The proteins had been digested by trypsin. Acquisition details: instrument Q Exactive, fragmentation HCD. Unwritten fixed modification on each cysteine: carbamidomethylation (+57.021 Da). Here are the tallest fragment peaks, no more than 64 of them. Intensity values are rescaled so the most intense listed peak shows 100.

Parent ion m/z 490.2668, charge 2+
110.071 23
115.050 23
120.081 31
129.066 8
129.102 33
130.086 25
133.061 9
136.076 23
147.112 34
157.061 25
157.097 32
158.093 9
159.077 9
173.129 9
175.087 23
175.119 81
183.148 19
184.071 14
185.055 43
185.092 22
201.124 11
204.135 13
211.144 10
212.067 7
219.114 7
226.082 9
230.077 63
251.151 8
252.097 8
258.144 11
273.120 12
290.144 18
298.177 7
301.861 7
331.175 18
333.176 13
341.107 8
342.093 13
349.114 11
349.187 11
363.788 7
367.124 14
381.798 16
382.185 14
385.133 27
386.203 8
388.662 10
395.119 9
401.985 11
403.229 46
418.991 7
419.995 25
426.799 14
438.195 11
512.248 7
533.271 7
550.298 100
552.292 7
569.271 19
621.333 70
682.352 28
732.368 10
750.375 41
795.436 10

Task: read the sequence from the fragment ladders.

The precursor, m/z 490.2668 with charge state 2+, has neutral mass 978.519 Da.

The y-ion series, read from the C-terminus, with a start of 19.018 (water plus a proton):
y1 147.112: +128.094 = K
y? 349.187: +202.075 = a mass that would fit A + M, or D + S
y? 512.248: +163.061 = Y
y? 569.271: +57.023 = G
y? 682.352: +113.081 = L/I
y? 795.436: +113.084 = L/I
From the end of the y ladder to the whole peptide (MH+): 184.09 = a mass that would fit P + S

b series read N-terminus first; origin at a proton (1.007):
b2 185.092: +184.085 = a mass that would fit P + S
b3 298.177: +113.085 = L/I

So far the sequence reads <184.085>LLGY<202.075>K, with masses in place of the unread parts. Leu and Ile weigh the same, so both are written L.

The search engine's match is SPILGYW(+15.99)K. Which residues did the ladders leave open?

- SP: calculated 184.085, observed 184.085
- W(+15.99): calculated 202.074, observed 202.075
The peptide's calculated mass is 978.517 Da.

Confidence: probable
Explained peaks:
| m/z | ion |
|---|---|
| 129.10 | y1-H2O |
| 130.09 | y1-NH3 |
| 136.08 | Y immonium |
| 147.11 | y1 |
| 157.10 | a2 |
| 185.09 | b2 |
| 298.18 | b3 |
| 331.18 | y2-H2O |
| 349.19 | y2 |
| 512.25 | y3 |
| 569.27 | y4 |
| 682.35 | y5 |
| 795.44 | y6 |